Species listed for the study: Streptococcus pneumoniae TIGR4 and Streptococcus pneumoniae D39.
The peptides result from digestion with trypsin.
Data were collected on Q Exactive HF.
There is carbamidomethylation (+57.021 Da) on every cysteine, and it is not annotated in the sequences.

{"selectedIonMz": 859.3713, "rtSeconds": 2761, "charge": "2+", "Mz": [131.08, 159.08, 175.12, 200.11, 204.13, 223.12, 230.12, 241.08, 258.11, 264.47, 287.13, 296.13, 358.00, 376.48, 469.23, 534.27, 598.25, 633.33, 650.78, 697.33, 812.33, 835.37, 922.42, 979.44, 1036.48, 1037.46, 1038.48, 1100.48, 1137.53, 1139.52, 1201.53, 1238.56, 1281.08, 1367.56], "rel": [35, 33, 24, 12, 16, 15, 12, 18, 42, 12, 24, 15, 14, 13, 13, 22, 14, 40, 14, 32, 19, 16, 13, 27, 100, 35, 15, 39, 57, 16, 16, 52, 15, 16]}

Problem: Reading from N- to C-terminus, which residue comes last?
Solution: It is arginine (R).

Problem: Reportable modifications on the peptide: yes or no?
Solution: Yes, it bears oxidation on M15.

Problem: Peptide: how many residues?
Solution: 16 residues.

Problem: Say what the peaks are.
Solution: 175.12 y1, 469.23 y3, 598.25 y4, 697.33 y5, 1100.48 y10, 1201.53 y11, 159.08 b2, 287.13 b3, 922.42 y8-CH4SO, 1238.56 y12-CH4SO, 131.08 a2

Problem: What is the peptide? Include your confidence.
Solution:
1. SAQETTGGSSDVEFM[+15.9949]R (prob. 0.99)

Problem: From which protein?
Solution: endopeptidase La (SPD_1765, A0A0H2ZNY4, Streptococcus pneumoniae), residues 84 to 99.